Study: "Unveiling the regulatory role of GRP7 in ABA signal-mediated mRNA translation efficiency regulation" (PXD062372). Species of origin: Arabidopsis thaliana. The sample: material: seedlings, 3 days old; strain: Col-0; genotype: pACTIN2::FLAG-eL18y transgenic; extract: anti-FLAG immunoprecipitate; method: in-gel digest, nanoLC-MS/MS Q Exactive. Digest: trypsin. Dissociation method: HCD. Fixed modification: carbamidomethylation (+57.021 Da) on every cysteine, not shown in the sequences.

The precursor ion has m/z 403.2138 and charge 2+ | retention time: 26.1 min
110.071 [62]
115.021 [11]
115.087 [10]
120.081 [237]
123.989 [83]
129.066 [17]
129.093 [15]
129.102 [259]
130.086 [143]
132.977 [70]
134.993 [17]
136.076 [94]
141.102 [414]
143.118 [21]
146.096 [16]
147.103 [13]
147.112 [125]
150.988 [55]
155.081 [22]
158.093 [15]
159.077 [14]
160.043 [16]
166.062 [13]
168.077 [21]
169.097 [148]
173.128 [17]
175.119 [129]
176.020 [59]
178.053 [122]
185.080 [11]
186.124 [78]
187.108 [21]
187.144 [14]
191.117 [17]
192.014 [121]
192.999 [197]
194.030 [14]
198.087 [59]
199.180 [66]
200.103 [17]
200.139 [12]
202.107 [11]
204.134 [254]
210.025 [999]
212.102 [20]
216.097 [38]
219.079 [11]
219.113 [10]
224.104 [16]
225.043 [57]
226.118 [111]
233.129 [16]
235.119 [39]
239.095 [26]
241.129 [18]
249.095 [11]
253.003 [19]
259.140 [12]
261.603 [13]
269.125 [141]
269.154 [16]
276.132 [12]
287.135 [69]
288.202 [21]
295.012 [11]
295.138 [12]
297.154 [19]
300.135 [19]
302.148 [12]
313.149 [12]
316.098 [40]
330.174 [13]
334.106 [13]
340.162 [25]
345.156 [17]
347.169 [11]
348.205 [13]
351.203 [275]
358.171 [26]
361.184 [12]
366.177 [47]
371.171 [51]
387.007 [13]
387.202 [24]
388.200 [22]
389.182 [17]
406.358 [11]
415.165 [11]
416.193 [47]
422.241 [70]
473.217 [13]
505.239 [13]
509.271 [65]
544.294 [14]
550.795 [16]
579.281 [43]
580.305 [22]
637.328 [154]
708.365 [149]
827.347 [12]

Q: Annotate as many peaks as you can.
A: {"a2": 141.102, "y3": 351.203, "y1-H2O": 129.102, "y2": 204.134, "imm. F": 120.081, "y7": 637.328, "y8": 708.365, "b2": 169.097, "y1-NH3": 130.086, "y1": 147.112, "b3": 226.118, "y2-H2O": 186.124, "y4": 422.241, "AGAS internal": 287.135, "y5": 509.271, "GAS-H2O internal": 198.087, "b5-H2O": 366.177, "GAS internal": 216.097, "y6": 580.305, "y2-NH3": 187.108, "b4": 297.154, "AGA internal": 200.103, "AFG internal": 276.132}

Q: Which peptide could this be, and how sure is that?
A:
- PAGASAFGK (0.99)

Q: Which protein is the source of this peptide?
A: Small ribosomal subunit protein uS17x (RPS11C, P42733), residues 145 to 153.

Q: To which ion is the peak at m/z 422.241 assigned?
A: m/z: 422.241 | Ion: y4 | Description: the last 4 residues (AFGK), charge 1+

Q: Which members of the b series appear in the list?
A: b2, b3 and b4.